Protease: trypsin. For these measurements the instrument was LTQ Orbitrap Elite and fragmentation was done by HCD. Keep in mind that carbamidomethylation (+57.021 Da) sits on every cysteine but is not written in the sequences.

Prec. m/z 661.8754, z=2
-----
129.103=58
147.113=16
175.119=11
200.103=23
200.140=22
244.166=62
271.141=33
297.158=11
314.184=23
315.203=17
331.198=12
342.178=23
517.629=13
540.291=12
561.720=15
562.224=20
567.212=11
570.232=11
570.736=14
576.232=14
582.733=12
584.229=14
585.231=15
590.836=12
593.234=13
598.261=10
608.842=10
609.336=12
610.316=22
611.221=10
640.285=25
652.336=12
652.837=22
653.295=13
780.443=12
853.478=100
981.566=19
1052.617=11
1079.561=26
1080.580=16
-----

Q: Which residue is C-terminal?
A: Lysine (K)

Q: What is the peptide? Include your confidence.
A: AAGAAKPAAAVEAPK - high; else AAGAAKPAVAAEAPK - very low
More than one peptide fits the precursor and some of the fragments.

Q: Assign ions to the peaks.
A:
- 147.113: y1 +K
- 244.166: y2 +P
- 315.203: y3 +A
- 853.478: y9
- 981.566: y10 +K
- 1052.617: y11 +A
- 590.836: y13++ +GA
- 200.103: b3 +AAG
- 271.141: b4 +A
- 342.178: b5 +A
- 780.443: b10
- 540.291: b13++ +VEA
- 129.103: y1-H2O
- 314.184: a5
- 200.140: int. AK